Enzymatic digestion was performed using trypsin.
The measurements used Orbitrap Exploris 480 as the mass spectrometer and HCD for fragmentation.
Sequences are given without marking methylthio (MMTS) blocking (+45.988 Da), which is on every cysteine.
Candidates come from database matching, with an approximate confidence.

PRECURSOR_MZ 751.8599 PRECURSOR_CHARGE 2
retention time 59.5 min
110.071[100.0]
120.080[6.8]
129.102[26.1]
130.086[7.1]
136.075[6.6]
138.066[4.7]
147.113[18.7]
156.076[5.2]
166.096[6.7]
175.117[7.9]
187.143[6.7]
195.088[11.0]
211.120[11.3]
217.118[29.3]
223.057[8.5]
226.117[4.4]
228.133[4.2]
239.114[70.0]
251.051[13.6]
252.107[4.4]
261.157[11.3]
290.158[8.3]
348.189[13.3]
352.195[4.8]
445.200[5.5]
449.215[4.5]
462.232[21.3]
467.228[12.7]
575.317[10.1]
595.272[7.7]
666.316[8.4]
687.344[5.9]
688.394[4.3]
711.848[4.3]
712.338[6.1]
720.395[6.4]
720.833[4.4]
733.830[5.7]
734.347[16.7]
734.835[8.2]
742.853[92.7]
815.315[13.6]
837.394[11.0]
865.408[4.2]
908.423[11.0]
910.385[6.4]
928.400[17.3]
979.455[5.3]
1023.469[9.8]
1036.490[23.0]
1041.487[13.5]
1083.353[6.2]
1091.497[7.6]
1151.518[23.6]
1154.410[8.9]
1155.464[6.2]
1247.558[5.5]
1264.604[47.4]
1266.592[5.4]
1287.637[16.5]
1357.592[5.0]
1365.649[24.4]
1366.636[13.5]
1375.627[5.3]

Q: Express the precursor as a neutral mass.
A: Subtract 1.00728 from the m/z and multiply the result by 2: 1501.705 Da.

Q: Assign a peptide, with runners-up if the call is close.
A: HTLDGAACLLNSNK
P(correct): 0.99

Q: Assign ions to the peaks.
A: 147.11 [y1], 261.16 [y2], 348.19 [y3], 462.23 [y4], 575.32 [y5], 688.39 [y6], 837.39 [y7], 908.42 [y8], 979.46 [y9], 1036.49 [y10], 1151.52 [y11], 1264.60 [y12], 1365.65 [y13], 239.11 [b2], 352.20 [b3], 467.23 [b4], 595.27 [b6], 666.32 [b7], 815.32 [b8], 928.40 [b9], 1041.49 [b10], 129.10 [y1-H2O], 130.09 [y1-NH3], 445.20 [y4-NH3], 1247.56 [y12-NH3], 449.22 [b4-H2O], 910.39 [b9-H2O], 1023.47 [b10-H2O], 211.12 [a2], 742.85 [p-H2O++], 228.13 [internal LN], 110.07 [Imm-H]

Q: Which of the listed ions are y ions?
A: y1, y2, y3, y4, y5, y6, y7, y8, y9, y10, y11, y12 and y13.